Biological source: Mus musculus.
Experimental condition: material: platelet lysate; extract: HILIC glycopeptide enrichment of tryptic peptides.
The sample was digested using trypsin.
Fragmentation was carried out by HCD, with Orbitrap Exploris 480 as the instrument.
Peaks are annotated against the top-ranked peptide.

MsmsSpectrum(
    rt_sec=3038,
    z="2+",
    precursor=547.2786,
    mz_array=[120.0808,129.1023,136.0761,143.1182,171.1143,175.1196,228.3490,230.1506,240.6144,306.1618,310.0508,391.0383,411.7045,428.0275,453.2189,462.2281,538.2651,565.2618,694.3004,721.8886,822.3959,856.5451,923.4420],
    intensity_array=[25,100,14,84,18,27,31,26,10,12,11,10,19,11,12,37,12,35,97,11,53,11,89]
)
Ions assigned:
mz,ion
175.1196,y1
306.1618,y2
565.2618,y4
694.3004,y5
822.3959,y6
411.7045,y6++
923.4420,y7
462.2281,y7++
171.1143,b2
453.2189,y7-H2O++
143.1182,a2
230.1506,int TK
Ranked matches:
- GITKEC(+57.02)VMR (confidence 0.99)
Modifications: carbamidomethylation on C6 | Chemical formula: C44H80N14O14S2 | Monoisotopic mass: 1092.5420 Da | Precursor mass error: +0.6 ppm | Bond coverage: 6 of 8 | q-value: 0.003 | From protein: Talin-1 (Tln1, P26039) | Residues: 331-339 | Species: Mus musculus | Measured neutral mass: 1092.543 Da | Termini: one end was not made by the enzyme | Residues the ladder does not order: G1-I2, C6-V7